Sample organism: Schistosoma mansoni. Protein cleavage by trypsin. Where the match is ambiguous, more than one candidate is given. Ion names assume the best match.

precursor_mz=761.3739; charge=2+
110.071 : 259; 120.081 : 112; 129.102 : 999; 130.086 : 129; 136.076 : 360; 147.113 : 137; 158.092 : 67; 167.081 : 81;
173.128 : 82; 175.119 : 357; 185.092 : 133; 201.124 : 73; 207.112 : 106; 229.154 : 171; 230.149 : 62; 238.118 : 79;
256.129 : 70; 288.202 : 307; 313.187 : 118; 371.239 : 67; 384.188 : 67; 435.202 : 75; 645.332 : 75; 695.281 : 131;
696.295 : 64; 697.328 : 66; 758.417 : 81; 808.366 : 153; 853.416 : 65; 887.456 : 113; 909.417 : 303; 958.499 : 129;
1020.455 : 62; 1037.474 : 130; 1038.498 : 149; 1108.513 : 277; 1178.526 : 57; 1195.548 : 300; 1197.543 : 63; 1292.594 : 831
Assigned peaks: 175.12 = y1 +R; 435.20 = y3 +ME; 695.28 = y5 +ME; 808.37 = y6 +I; 909.42 = y7 +T; 1037.47 = y8 +Q; 1108.51 = y9 +A; 1195.55 = y10 +S; 1292.59 = y11 +P; 230.15 = b2 +TK; 958.50 = b9; 158.09 = y1-NH3; 1020.46 = y8-NH3; 1178.53 = y10-NH3; 167.08 = PS-H2O internal; 185.09 = PS internal; 238.12 = PSA-H2O internal; 256.13 = PSA internal; 313.19 = KPS internal; 384.19 = PSAQ internal
Likeliest peptide: TKPSAQTIMEMER
Match confidence: 95%
Calculated mass: 1520.7327 Da; Precursor mass error: +0.4 ppm; Share of listed intensity explained: 50%; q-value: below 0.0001; Protein: Putative titin (G4V6G9); Location: 702-714; Species: Schistosoma mansoni; Observed mass: 1520.733 Da; Stretches of unproven order: T1-K2, M11-E12